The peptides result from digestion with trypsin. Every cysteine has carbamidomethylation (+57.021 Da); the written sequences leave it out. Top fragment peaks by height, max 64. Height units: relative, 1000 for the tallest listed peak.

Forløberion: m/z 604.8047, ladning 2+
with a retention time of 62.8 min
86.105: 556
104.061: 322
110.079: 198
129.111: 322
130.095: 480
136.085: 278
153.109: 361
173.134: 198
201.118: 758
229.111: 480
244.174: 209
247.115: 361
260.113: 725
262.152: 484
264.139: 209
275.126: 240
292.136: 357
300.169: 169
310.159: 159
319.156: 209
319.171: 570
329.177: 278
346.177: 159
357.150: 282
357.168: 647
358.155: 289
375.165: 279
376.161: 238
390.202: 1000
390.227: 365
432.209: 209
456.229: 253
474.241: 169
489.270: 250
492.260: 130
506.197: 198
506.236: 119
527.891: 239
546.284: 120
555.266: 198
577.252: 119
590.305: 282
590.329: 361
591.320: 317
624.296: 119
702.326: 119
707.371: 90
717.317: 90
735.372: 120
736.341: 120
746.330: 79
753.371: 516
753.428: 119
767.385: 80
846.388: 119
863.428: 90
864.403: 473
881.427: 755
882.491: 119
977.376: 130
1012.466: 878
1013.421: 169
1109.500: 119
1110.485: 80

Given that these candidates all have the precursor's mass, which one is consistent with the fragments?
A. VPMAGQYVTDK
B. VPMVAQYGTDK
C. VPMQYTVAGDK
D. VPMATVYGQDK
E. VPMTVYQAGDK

The answer is C.

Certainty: 99%
Assignments: a3 300.169, b3-H2O 310.159, y3 319.156, TVAG internal 329.177, y4 390.202, y8-H2O²⁺ 432.209, b4 456.229, y5 489.270, y10²⁺ 555.266, y6 590.305, b6-H2O 702.326, y7-H2O 735.372, y7-NH3 736.341, y7 753.371, y8-H2O 863.428, y8-NH3 864.403, y8 881.427, y9 1012.466, y10 1109.500